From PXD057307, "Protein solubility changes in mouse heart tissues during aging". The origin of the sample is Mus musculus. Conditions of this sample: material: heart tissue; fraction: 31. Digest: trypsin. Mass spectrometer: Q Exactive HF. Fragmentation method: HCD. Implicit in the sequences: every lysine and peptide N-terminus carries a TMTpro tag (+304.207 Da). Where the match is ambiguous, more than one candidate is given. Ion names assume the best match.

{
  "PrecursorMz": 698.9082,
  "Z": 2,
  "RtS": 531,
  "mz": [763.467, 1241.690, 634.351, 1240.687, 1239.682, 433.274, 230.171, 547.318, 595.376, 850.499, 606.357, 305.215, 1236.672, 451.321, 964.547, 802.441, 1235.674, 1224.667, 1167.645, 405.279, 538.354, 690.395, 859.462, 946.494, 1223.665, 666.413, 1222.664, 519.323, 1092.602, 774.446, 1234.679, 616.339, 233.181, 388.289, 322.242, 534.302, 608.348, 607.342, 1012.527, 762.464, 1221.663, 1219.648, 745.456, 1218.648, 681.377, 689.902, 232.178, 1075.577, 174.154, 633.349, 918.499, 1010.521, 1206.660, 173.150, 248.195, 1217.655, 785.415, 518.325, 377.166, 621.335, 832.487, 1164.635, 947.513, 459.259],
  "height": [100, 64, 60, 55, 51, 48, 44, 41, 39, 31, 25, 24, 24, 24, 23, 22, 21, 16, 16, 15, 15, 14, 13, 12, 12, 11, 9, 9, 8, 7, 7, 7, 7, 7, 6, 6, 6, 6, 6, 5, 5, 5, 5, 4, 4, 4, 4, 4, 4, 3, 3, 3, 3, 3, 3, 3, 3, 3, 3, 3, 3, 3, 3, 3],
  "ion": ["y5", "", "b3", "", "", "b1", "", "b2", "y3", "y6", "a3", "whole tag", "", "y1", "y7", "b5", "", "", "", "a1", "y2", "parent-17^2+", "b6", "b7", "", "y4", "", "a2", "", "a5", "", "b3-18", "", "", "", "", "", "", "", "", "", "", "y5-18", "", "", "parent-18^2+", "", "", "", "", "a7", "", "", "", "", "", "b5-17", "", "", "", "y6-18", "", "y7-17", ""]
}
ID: QNSPAGSK (99%)
Mods: only the fixed ones
Elemental formula: C47[13C]14H103N13[15N]4O19
Theoretical neutral mass: 1395.7967 Da
Intensity explained: 56%
Bonds covered: 7 of 7
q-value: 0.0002
From protein: Ataxin-2 (Atxn2, O70305)
Protein's organism: Mus musculus
Measured neutral mass: 1395.802 Da